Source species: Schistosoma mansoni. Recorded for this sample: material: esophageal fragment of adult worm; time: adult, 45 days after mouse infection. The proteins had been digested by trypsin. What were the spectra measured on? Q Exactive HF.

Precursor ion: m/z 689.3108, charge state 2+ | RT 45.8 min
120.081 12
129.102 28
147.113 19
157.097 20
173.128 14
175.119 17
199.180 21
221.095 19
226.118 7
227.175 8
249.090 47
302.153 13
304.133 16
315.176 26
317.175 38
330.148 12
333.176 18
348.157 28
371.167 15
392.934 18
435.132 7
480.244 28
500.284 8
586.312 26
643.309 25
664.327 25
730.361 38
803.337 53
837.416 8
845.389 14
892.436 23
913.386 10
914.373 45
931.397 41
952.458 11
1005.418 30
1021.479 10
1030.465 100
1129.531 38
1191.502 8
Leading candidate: M[Oxidation]TVVQC[Carbamidomethyl]YFGEK (secure)
Mods: oxidation on M1 and carbamidomethylation on C6 | Formula: C60H92N14O19S2 | Precursor mass error: -2.5 ppm | Bonds covered: 8 of 10 | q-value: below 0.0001 | From protein: Calcium-transporting ATPase (A0A5K4FAG2) | Location: 507-517 | Species: Schistosoma mansoni | Precursor neutral mass: 1376.607 Da | Order taken from the database: M1-T2, G9-E10
Assigned peaks:
147.113,y1
333.176,y3
480.244,y4
643.309,y5
803.337,y6
931.397,y7
1030.465,y8
1129.531,y9
249.090,b2
348.157,b3
129.102,y1-H2O
913.386,y7-H2O
914.373,y7-NH3
330.148,b3-H2O
221.095,a2
120.081,immonium F